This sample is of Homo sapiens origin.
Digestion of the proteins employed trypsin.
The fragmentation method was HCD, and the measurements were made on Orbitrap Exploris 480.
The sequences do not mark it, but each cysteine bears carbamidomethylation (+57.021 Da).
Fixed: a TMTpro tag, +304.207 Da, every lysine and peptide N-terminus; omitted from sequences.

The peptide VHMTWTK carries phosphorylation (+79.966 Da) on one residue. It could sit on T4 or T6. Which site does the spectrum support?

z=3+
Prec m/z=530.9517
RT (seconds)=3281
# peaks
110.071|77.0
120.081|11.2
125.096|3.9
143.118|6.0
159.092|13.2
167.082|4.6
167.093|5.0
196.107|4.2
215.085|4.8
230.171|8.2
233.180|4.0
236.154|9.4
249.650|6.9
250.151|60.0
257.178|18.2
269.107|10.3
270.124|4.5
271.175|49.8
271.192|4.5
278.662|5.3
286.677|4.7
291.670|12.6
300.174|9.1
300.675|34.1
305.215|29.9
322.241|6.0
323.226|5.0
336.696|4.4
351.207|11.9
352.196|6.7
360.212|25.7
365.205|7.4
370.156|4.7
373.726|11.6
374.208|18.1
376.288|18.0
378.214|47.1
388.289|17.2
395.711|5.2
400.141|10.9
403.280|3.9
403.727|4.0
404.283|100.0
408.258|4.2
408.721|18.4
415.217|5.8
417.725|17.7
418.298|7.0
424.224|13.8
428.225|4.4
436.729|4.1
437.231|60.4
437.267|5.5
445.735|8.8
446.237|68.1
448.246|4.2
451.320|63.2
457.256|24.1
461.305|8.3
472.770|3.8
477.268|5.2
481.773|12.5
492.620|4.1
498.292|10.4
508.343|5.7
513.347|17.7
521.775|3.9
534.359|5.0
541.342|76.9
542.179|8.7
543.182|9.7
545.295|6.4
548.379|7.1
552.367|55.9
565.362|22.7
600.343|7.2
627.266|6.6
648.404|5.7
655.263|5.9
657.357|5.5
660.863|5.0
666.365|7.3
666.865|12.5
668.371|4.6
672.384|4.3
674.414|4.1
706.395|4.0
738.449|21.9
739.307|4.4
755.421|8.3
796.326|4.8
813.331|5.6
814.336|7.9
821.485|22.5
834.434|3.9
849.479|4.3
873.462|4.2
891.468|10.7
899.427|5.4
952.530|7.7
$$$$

The ion evidence from y2+ at 552.367 and y3+ at 738.449 matches a modified T4 and not a modification on T6. The location is T4: VHMT(ph)WTK.

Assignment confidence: confident, 99%
Fragment assignments: 110.071 Imm-H; 159.092 Imm-W; 269.107 internal HM; 271.175 b2++; 305.215 whole tag; 336.696 b3++; 376.288 a1+; 378.214 b4-H3PO4++; 404.283 b1+; 451.320 y1+; 498.292 precursor-H3PO4+++; 513.347 a2+; 521.775 b6-H3PO4++; 534.359 y2-H2O+; 541.342 b2+; 545.295 y6-H3PO4++; 552.367 y2+; 672.384 b3+; 738.449 y3+; 755.421 b4-H3PO4+; 821.485 y4-H3PO4+; 952.530 y5-H3PO4+